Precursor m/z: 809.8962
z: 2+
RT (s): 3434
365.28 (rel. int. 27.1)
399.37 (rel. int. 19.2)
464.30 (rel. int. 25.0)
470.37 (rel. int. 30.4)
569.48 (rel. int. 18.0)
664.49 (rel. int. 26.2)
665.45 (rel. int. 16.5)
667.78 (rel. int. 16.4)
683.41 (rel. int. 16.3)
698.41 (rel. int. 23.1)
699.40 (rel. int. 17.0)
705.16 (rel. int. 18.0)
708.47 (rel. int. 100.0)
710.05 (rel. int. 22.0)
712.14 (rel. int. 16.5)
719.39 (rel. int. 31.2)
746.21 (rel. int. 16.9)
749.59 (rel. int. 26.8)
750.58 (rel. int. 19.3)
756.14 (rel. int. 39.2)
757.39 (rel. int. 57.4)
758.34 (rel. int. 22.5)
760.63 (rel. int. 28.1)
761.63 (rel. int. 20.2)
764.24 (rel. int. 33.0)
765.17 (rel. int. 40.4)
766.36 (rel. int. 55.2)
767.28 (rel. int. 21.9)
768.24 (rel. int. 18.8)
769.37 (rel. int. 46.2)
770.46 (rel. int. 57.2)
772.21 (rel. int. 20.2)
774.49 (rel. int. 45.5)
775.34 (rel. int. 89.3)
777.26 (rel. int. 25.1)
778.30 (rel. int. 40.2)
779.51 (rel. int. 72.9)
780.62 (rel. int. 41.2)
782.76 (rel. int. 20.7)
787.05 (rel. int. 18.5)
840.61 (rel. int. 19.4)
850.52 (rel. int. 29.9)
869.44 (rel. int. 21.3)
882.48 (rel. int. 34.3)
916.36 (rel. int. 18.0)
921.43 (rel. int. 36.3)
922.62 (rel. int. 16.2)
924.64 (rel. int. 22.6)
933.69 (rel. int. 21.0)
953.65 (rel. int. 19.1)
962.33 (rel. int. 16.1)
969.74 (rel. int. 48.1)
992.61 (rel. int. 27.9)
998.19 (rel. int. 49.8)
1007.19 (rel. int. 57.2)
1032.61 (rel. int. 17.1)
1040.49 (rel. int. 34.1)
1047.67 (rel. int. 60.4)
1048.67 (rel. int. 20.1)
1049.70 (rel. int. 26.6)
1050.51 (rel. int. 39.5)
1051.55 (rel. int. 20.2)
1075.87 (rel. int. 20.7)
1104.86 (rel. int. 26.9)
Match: VLE(cam)AVEAADSISDSR
How sure: 0.35
Could also be: (cam)-VLEAVEAADSISDSR - 0.35
Measured neutral mass: 1617.778 Da
Peak identities (first sequence): 399.37: b3 | 464.30: y4 | 470.37: b4 | 569.48: b5 | 664.49: y6 | 698.41: b6 | 760.63: y14^2 | 769.37: b7 | 779.51: y7 | 780.62: y7 13C | 840.61: b8 | 850.52: y8 | 921.43: y9 | 922.62: y9 13C | 1050.51: y10 | 1051.55: y10 13C

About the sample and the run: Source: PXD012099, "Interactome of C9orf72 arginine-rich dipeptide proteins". Organism of origin: Drosophila melanogaster. Recorded for this sample: material: brain (adult neurons); genotype: elavGS-driven polyGR (90-100 repeats) with GSTAP tag; treatment: bait: polyGR; extract: tandem affinity purification (GSTAP). Protease used: trypsin. Instrument = LTQ Orbitrap Velos; fragmentation = CID. Low-resolution MS/MS; allow 0.5 m/z on fragment masses.